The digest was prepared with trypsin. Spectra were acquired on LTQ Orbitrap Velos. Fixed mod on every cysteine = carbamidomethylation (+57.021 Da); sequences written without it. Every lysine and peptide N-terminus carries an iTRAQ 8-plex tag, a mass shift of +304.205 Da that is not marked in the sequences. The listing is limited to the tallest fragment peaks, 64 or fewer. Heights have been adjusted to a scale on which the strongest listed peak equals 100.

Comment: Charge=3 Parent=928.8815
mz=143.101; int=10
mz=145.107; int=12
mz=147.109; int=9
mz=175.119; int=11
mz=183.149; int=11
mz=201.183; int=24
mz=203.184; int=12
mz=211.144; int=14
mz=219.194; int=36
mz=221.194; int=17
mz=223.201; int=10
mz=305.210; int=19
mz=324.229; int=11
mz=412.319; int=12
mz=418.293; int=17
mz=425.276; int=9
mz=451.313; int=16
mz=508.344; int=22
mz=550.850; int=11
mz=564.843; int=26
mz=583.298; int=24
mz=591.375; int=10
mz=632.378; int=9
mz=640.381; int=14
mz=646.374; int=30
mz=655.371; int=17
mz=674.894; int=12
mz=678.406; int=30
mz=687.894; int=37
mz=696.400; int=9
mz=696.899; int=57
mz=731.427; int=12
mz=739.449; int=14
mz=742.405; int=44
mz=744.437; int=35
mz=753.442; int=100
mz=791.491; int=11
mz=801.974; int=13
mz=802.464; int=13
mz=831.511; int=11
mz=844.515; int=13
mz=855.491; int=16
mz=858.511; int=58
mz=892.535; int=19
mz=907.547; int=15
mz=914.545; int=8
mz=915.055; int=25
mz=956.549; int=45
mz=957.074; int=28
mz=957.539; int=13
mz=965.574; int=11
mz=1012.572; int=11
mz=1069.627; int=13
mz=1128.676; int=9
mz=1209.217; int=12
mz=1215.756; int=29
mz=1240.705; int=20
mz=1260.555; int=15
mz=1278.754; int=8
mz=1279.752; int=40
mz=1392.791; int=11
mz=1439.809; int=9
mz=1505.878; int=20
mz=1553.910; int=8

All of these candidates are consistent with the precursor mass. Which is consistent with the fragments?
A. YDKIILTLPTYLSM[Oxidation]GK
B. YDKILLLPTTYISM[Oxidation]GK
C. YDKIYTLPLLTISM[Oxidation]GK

Final answer: C, YDKIYTLPLLTISM[Oxidation]GK. How many b and y ions match? 9 for A, 9 for B and 21 for C.

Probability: 0.99
Ion assignments:
183.149,int. LP-CO
211.144,int. LP
305.210,cleaved tag
324.229,int. LPL
425.276,int. TLPL
451.313,y1
508.344,y2
564.843,b4++
583.298,b2
591.375,y3-CH4SO
640.381,y9++
646.374,b5++
655.371,y3
678.406,y4-CH4SO
687.894,b6-H2O++
696.899,b6++
742.405,y4
744.437,b7-H2O++
753.442,b7++
791.491,y5-CH4SO
801.974,b8++
855.491,y5
858.511,b9++
892.535,y6-CH4SO
907.547,precursor-CH4SO+++
915.055,b10++
956.549,y6
957.074,b11-NH3++
965.574,b11++
1069.627,y7
1128.676,b4
1215.756,y9-CH4SO
1279.752,y9
1392.791,b6
1505.878,b7